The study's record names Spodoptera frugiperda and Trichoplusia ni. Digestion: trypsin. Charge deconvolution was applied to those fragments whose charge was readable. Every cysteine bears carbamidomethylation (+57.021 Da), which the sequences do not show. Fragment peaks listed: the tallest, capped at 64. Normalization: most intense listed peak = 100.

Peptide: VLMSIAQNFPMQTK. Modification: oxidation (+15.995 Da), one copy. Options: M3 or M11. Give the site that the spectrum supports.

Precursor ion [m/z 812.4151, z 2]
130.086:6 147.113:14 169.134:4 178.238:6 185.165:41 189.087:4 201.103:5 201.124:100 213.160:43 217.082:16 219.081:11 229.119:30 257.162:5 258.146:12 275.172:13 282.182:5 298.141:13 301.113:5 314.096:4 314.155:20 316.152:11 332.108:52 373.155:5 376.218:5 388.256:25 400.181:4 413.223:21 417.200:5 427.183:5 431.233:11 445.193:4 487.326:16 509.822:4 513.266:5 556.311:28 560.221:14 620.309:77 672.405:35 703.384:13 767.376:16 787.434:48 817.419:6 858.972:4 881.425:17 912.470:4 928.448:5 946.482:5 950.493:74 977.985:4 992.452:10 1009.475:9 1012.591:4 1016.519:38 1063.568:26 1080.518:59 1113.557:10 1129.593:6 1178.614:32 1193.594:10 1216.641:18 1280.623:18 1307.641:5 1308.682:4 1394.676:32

The modified residue is M11: VLMSIAQNFPM(+15.99)QTK. The modification must be on M11, not on M3, to fit y5 at 620.309, y9 at 1080.518 and y11 at 1280.623.

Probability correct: 0.85
Runners-up: VLMSIAQNFPM(+15.99)TQK - 0.10
Annotation for the leading candidate: y1-17 130.086 | y1 147.113 | a2 185.165 | b2 213.160 | internal PM(+15.99)Q 373.155 | y3 376.218 | b4-18 413.223 | b4 431.233 | y5-64 556.311 | y5 620.309 | y6 767.376 | y7-64 817.419 | y7 881.425 | y8-17 992.452 | y8 1009.475 | y9-64 1016.519 | y9 1080.518 | y10 1193.594 | y11-64 1216.641 | y11 1280.623